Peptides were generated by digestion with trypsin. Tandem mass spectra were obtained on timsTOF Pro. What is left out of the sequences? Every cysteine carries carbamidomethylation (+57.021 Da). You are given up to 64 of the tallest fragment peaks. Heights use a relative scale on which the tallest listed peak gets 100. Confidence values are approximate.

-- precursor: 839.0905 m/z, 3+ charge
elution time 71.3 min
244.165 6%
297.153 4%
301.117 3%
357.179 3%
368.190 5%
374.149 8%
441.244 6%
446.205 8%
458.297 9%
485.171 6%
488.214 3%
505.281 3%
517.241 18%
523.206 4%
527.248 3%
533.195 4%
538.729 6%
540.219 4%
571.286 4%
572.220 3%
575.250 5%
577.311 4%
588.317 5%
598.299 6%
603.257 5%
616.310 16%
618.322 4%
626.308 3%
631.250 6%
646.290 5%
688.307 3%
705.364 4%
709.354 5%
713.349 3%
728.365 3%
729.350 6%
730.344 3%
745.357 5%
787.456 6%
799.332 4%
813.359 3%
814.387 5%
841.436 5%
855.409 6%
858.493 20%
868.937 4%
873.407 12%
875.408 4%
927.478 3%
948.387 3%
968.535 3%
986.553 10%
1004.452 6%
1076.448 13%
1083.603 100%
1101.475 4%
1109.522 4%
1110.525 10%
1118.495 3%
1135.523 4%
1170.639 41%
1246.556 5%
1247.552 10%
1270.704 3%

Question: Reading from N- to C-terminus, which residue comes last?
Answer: Lysine (K).

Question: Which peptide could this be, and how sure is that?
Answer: AVSQMVEQMNQVSPQATEVTLPK
Reliability: confident, 99%
Also possible: nothing close

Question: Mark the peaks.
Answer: 244.165 = y2 | 297.153 = int PQA | 368.190 = b4-H2O | 374.149 = int QMN | 446.205 = int VSQM | 458.297 = y4 | 488.214 = int QMVE | 517.241 = b5 | 527.248 = int PQATE | 577.311 = y11-NH3^2+ | 588.317 = a6 | 598.299 = b6-H2O | 616.310 = b6 | 745.357 = b7 | 787.456 = y7 | 855.409 = b8-H2O | 858.493 = y8 | 873.407 = b8 | 968.535 = y9-H2O | 986.553 = y9 | 1004.452 = b9 | 1083.603 = y10 | 1101.475 = b10-NH3 | 1118.495 = b10 | 1170.639 = y11 | 1246.556 = b11

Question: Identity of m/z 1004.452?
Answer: The m/z 1004.452 peak is b9, meaning the first 9 residues (AVSQMVEQM), charge 1+.

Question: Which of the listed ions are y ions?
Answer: y2, y4, y7, y8, y9, y10 and y11.